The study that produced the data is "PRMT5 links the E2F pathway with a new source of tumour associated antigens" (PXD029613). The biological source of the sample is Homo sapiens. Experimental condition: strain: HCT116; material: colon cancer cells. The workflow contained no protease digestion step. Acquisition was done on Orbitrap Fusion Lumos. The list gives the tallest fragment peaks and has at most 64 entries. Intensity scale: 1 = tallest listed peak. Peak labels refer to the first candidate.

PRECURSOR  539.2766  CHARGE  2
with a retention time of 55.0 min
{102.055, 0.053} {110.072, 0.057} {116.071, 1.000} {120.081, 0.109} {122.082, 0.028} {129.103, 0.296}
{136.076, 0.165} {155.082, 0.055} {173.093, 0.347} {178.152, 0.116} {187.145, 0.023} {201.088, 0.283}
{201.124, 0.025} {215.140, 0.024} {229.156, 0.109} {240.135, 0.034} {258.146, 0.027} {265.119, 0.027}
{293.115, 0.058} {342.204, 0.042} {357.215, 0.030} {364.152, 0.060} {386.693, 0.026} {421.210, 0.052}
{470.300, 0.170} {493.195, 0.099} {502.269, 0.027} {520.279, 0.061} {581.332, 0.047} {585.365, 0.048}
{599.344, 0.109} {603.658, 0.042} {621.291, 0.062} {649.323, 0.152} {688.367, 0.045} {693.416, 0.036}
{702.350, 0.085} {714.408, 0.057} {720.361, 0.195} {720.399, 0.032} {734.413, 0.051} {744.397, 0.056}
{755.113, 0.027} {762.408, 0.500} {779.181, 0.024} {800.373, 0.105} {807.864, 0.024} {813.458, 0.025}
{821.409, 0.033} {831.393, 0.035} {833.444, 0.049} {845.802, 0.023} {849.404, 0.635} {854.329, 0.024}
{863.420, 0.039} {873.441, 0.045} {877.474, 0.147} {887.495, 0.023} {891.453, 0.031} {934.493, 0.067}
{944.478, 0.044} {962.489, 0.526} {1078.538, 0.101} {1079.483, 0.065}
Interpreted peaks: [(116.071, "y1"), (849.404, "b7"), (962.489, "b8"), (173.093, "a2"), (201.088, "b2"), (720.361, "b6"), (470.300, "int KVEL"), (136.076, "immonium Y"), (877.474, "y7"), (229.156, "y2"), (493.195, "b4"), (702.350, "b6-H2O"), (934.493, "a8"), (621.291, "b5"), (520.279, "int YEKV"), (364.152, "b3"), (293.115, "int EY"), (714.408, "y6"), (102.055, "immonium E"), (421.210, "int YEK"), (585.365, "y5"), (944.478, "b8-H2O"), (342.204, "int VEL"), (831.393, "b7-H2O"), (240.135, "int EK-H2O"), (821.409, "a7"), (357.215, "int EKV"), (258.146, "int EK"), (265.119, "int EY-CO")]
Likeliest peptide: AEYEKVELP
Confidence: 0.99
Competing matches: none close
Formula: C49H76N10O17 | Monoisotopic mass: 1076.5390 Da | Mass error: -0.3 ppm | Intensity explained: 65% | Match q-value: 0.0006 | From protein: A-kinase anchor protein 12 (AKAP12, Q02952) | Residues: 372-380 | Species: Homo sapiens | Observed mass: 1076.539 Da